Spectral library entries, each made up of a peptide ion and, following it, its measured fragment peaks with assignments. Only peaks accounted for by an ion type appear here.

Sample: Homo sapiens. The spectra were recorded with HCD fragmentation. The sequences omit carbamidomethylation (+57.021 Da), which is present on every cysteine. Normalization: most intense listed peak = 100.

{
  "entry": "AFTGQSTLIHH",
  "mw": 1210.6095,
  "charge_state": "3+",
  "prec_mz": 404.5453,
  "peak_mz": [110.072,120.082,131.082,156.077,158.093,159.077,186.089,191.118,219.115,223.156,249.123,251.151,275.126,293.137,364.237,388.209,406.221,487.234,519.307,620.355,707.386],
  "int": [38.3,100.0,5.2,42.4,4.1,11.6,3.9,44.0,11.4,4.0,4.2,17.2,43.4,14.7,6.8,4.6,13.2,3.6,6.5,5.3,13.9],
  "label": ["imm H","imm F","internal TG-CO","y1","internal GQ-CO","internal TG","internal GQ","a2","b2","internal IH-CO","internal FT","internal IH","y2-H2O","y2","internal LIH","y3-H2O","y3","b5-H2O","y4","y5","y6"]
}
Estimated confidence: 0.99